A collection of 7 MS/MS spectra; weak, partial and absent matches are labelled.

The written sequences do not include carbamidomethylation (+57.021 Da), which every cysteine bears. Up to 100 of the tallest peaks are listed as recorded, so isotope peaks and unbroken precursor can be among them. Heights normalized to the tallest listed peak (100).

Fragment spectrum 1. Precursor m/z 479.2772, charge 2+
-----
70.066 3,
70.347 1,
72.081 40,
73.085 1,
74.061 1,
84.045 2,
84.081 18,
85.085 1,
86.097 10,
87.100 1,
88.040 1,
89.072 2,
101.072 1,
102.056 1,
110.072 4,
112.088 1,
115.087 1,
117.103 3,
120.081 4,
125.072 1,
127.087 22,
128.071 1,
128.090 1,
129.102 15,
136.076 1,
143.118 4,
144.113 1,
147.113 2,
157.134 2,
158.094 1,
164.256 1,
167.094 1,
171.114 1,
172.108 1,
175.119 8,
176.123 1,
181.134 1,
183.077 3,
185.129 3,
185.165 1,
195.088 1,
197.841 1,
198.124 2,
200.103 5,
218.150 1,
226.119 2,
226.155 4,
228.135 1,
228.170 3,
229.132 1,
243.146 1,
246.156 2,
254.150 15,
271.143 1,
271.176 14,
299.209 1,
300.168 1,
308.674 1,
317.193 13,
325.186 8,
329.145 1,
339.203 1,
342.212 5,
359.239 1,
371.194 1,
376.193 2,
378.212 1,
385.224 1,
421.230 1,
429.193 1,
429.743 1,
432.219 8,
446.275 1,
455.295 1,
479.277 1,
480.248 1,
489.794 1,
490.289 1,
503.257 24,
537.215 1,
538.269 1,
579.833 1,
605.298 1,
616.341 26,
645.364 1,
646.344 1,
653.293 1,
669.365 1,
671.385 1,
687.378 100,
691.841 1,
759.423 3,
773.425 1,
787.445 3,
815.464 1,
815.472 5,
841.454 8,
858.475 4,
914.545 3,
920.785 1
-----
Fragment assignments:
175.119: y1
246.156: y2
446.275: y4
787.445: y8
858.475: y9
429.743: y9(2+)
171.114: b2
228.135: b3
158.094: y1-NH3
229.132: y2-NH3
271.176: y5-H2O(2+)
385.224: y8-H2O(2+)
841.454: y9-NH3
421.230: y9-NH3(2+)
143.118: a2
479.277: parent(2+)
72.081: immonium V
74.061: immonium T
86.097: immonium L/I
112.088: immonium R-NH3
73.085: immonium V isotope
87.100: immonium L/I isotope
176.123: y1 isotope
Top hit: VAGGNLVTAR [0.40]

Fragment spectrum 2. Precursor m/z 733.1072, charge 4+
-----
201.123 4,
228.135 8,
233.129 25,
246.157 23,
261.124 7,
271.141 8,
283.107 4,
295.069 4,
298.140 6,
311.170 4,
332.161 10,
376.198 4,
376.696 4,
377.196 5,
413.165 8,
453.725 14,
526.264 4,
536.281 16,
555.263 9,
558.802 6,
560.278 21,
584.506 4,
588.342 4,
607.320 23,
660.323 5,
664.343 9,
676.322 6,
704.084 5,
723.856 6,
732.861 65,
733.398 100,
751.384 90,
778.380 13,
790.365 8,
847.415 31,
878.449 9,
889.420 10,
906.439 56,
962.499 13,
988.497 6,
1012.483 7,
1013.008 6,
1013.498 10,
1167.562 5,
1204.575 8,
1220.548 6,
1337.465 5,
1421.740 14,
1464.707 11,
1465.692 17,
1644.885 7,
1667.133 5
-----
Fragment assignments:
246.157: y2
555.263: y5
751.384: y7
376.198: y7(2+)
1167.562: y11
1464.707: y14
790.365: y15(2+)
1012.483: y19(2+)
536.281: b5
607.320: b6
664.343: b7
778.380: b8
906.439: b9
453.725: b9(2+)
1465.692: b14
723.856: y14-H2O(2+)
889.420: b9-NH3
1220.548: b12-NH3
878.449: a9
201.123: TV internal
228.135: VAG internal
233.129: PY-CO internal
261.124: PY internal
298.140: PAE internal
332.161: PYA internal
413.165: DPAE internal
Top hit: HGLEVAGNQPYAIDPAEDTTVPVHGDAR [0.90]
Chemical formula: C126H193N37O44
Error: -0.2 ppm
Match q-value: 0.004

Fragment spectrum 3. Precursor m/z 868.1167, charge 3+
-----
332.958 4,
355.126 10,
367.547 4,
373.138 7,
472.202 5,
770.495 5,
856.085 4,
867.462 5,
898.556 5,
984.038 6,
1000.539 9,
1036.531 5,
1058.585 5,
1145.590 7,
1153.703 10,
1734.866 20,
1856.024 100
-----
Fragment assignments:
770.495: y7
898.556: y8
1153.703: y11
1856.024: y17
984.038: y18-NH3(2+)
373.138: b4-H2O
472.202: b5-H2O
Top hit: DSTSVEQPVDDYLAALQKPLSGLR [0.60]

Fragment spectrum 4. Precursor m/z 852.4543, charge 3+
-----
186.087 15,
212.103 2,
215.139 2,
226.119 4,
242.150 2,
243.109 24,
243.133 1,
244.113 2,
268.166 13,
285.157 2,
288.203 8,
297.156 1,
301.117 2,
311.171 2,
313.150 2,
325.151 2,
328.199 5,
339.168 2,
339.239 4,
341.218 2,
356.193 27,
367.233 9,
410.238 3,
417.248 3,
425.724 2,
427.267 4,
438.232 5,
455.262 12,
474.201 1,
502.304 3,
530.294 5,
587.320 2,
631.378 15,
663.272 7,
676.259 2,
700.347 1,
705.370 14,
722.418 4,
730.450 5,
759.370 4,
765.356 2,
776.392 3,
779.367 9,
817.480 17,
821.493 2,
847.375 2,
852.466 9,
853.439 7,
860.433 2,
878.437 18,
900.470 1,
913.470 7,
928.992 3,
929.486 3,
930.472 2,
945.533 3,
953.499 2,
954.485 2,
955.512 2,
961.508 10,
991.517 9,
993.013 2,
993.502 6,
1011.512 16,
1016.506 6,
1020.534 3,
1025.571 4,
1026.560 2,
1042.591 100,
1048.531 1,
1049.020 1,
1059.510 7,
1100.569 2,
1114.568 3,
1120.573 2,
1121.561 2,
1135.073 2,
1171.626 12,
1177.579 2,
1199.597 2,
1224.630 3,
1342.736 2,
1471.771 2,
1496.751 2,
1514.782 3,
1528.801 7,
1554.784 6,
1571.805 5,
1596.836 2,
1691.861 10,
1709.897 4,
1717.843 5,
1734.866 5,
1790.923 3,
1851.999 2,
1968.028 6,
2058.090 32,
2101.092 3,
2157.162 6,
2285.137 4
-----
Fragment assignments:
288.203: y2
417.248: y3
631.378: y5
730.450: y6
817.480: y7
945.533: y8
1042.591: y9
1171.626: y10
1471.771: y13
1528.801: y14
1691.861: y15
186.087: b2
1025.571: y9-NH3
1496.751: b15-NH3
954.485: b19-NH3(2+)
268.166: VPA internal
313.150: PQS internal
367.233: VPAV internal
Top hit: NAAQVPAVIYGGDKEPQSVTLELR [0.60] or NAAVQPAVIYGGDKEPQSVTLELR [0.40]
The order of two neighbouring residues is in doubt.

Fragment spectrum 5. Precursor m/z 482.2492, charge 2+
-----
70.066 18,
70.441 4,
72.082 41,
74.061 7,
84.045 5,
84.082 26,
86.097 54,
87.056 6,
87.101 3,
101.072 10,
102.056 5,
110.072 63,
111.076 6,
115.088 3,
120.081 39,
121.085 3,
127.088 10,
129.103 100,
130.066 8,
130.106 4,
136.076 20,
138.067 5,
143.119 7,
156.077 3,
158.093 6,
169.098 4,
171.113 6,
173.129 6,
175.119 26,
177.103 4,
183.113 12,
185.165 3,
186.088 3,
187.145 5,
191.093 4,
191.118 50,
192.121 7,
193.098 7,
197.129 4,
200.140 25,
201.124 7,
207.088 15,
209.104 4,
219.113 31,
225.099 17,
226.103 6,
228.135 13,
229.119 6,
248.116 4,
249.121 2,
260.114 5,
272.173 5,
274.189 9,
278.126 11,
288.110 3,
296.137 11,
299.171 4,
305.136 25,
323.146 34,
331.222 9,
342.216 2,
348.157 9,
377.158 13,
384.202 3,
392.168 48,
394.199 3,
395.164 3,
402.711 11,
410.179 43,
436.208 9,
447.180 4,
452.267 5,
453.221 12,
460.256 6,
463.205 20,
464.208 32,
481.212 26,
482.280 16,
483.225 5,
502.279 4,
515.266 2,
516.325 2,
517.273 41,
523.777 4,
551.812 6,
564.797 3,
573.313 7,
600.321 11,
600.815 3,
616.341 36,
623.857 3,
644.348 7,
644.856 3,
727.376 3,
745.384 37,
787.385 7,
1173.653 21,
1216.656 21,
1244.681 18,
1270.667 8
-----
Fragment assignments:
175.119: y1
274.189: y2
460.256: y4
517.273: y5
616.341: y6
745.384: y7
219.113: b2
348.157: b3
158.093: y1-NH3
727.376: y7-H2O
191.118: a2
72.082: immonium V
84.045: immonium E-H2O
102.056: immonium E
120.081: immonium F
121.085: immonium F isotope
192.121: a2 isotope
Top hit: AFEVGGEVR [0.90]
Chemical formula: C42H66N12O14
Error: +1.8 ppm
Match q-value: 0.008
Species: Pseudomonas aeruginosa

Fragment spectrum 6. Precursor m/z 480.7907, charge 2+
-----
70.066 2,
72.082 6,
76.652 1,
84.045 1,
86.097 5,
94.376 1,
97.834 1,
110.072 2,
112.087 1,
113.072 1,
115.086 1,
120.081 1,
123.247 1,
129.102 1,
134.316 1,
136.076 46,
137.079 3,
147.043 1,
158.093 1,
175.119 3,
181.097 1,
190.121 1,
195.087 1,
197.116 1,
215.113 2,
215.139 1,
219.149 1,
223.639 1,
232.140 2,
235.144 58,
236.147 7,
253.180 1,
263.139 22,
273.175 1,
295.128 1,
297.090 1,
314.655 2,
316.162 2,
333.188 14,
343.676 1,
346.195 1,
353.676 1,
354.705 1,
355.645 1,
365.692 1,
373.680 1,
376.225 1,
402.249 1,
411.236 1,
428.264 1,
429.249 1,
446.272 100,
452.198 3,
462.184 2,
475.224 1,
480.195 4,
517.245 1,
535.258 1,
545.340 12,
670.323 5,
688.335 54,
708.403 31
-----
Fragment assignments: no assignments
Top hit: unidentified

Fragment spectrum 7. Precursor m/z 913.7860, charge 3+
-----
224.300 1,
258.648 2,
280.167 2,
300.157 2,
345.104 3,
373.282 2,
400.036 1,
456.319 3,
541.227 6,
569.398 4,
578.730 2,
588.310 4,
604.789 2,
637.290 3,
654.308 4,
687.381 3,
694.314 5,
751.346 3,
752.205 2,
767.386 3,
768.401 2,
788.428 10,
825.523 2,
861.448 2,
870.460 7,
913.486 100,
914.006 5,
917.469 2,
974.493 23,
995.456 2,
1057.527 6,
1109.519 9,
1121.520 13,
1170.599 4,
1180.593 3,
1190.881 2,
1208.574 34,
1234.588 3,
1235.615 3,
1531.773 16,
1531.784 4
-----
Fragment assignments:
588.310: y5
687.381: y6
788.428: y7
917.469: y8
974.493: y9
1121.520: y10
1531.784: y14
300.157: b3
995.456: b9
1109.519: b10
1208.574: b11
604.789: b11(2+)
1057.527: y10-CH4SO
Top hit: GIEVVEHACNVPSLLM[Oxidation]GETVENVAR [0.90]
Chemical formula: C115H191N33O40S2
Error: -0.2 ppm
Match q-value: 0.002
Species: Pseudomonas aeruginosa

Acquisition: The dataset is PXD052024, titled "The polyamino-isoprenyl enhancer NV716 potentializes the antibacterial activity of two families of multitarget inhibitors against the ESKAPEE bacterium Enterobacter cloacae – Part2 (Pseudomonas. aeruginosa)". Sample from Pseudomonas aeruginosa BWHPSA046. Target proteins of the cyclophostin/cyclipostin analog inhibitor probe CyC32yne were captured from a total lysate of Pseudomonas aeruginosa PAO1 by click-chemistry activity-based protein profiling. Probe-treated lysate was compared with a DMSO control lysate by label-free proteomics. Cleavage enzyme: trypsin. Recorded on Q Exactive Plus. Peaks come from MaxQuant's processed lists, in which most multiply charged fragments are given as 1+.